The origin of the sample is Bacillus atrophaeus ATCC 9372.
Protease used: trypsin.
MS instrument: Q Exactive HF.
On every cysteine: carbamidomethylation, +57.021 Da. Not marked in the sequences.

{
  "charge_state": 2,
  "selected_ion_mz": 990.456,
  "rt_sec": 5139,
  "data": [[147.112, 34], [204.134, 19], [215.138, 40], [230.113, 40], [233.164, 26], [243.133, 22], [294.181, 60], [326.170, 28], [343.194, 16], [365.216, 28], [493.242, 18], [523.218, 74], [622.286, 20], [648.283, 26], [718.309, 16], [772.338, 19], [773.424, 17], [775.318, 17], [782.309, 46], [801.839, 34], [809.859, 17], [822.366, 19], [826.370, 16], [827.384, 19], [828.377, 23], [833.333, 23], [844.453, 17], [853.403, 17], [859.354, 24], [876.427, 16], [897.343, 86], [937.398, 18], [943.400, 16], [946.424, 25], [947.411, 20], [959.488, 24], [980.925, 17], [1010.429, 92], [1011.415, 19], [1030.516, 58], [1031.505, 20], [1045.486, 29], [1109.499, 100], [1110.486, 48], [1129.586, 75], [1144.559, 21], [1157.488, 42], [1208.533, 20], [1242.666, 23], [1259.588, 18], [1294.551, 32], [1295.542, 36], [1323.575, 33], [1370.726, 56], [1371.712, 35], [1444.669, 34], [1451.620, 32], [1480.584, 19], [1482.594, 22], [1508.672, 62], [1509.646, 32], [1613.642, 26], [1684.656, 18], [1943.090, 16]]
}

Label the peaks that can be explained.
mz,ion
147.11,y1
204.13,y2
523.22,y5
622.29,y6
782.31,y7
897.34,y8
1010.43,y9
1109.50,y10
1323.58,y12
1508.67,y15
243.13,b2
772.34,b8
946.42,y9-CH4SO
1144.56,y11-CH4SO
1259.59,y12-CH4SO
1444.67,y15-CH4SO
809.86,y16-H2O^2
326.17,b3-H2O
853.40,b9-H2O
215.14,a2

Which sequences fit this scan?
EITQGGADVVIDCVGM[Oxidation]DGK, 0.99

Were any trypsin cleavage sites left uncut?
It has none.

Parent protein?
Probable NAD alcohol dehydrogenase (BATR1942_01965, A0ABN3Z5W8), residues 242 to 260.

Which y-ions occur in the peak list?
y1, y2, y5, y6, y7, y8, y9, y10, y12 and y15.